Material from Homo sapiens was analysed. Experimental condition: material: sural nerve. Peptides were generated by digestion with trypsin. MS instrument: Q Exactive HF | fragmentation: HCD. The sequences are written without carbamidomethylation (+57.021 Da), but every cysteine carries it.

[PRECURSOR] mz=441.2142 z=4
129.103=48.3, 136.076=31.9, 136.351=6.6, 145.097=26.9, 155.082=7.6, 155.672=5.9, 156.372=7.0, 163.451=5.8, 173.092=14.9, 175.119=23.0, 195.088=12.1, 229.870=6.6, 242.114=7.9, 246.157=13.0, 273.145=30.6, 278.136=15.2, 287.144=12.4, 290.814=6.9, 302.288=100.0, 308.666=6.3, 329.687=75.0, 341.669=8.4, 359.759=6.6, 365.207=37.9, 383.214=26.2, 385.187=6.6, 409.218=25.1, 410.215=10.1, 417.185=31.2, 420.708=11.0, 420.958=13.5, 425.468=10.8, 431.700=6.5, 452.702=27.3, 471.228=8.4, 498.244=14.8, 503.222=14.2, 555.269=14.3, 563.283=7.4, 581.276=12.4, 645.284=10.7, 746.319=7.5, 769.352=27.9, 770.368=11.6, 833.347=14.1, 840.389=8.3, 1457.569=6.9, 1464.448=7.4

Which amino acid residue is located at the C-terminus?
Arginine, symbol R.

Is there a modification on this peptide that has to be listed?
Yes, oxidation on M12.

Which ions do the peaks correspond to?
{"365.207": "y3-H2O", "136.076": "imm(Y)", "417.185": "y7²⁺", "452.702": "y8²⁺", "383.214": "y3", "175.119": "y1", "278.136": "b5-H2O²⁺", "498.244": "y4", "555.269": "b5-H2O", "503.222": "y9²⁺", "833.347": "y7", "246.157": "y2", "287.144": "b5²⁺", "581.276": "y5-CH4SO", "195.088": "b2", "645.284": "y5", "410.215": "b4", "471.228": "y9-CH4SO²⁺", "746.319": "y6"}

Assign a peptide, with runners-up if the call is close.
HGSKYLATASTM(ox)DHAR
Confidence: 0.99

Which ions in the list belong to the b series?
b2, b4 and b5.

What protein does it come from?
Myelin basic protein (MBP, P02686), residues 144 to 159.